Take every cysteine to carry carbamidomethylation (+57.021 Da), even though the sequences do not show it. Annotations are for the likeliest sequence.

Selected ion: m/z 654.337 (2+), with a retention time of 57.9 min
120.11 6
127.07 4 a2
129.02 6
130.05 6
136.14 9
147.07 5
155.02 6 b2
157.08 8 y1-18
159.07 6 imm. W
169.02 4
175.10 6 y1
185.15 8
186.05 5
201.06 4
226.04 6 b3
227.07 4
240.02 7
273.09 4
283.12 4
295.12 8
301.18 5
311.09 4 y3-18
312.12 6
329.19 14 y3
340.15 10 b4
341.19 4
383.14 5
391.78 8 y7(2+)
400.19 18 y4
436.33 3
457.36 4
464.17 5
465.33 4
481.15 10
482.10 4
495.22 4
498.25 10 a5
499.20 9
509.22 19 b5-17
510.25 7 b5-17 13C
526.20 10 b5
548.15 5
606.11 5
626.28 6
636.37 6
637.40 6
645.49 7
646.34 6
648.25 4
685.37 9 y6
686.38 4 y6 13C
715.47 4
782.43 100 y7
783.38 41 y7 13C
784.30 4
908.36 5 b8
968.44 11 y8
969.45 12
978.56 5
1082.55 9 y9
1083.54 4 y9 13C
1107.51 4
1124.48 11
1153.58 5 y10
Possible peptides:
1. GPANWPWVAPGR [0.99]
Modifications: none
Formula: C62H86N18O14
Calculated mass: 1306.6571 Da
Share of listed intensity explained: 59%
Protein match: Proline-rich basic protein 1 (PROB1, E7EW31)
Location: 52-63
Taxon: Homo sapiens

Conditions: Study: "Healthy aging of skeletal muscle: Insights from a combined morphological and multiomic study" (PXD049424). Sample origin: Homo sapiens. The sample: material: skeletal muscle biopsy; clinical group: healthy (no neuromuscular disorder); extract: whole tissue protein lysate, tryptic digest. Protease: trypsin. MS instrument: Orbitrap Fusion Lumos | fragmentation: HCD. Fragment masses are of low resolution, good to about 0.5 m/z.